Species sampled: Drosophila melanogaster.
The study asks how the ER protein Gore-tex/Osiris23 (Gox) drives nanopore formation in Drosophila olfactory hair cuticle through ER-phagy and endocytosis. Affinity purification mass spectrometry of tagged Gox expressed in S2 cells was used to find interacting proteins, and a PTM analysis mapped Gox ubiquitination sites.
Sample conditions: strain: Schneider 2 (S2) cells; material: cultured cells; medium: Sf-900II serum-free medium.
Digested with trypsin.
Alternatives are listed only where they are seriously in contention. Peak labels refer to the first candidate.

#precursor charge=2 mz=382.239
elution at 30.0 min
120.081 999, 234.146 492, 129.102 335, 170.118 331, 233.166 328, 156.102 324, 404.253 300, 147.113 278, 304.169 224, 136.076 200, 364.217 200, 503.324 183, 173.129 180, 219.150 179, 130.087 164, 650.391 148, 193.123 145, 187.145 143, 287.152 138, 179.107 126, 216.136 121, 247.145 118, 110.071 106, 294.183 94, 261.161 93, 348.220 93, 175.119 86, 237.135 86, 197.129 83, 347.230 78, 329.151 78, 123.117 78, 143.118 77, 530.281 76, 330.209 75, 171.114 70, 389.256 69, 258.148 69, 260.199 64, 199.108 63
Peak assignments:
y1 +K	147.113
y2 +S	234.146
y3 +L	347.230
y4 +G	404.253
y5 +V	503.324
y6 +F	650.391
b2 +IF	261.161
y1-H2O	129.102
y1-NH3	130.087
y2-H2O	216.136
a2	233.166
internal-GL-CO	143.118
internal-GL	171.114
internal-FV-CO	219.150
internal-FV	247.145
internal-GLS	258.148
internal-FVG	304.169
Imm-F	120.081
Putative peptide: IFVGLSK
Assignment confidence: 0.99
Elemental formula: C37H62N8O9; Share of listed intensity explained: 60%; Cleavages seen: 6 of 6; Protein's organism: Drosophila melanogaster; Order not shown by the fragments: none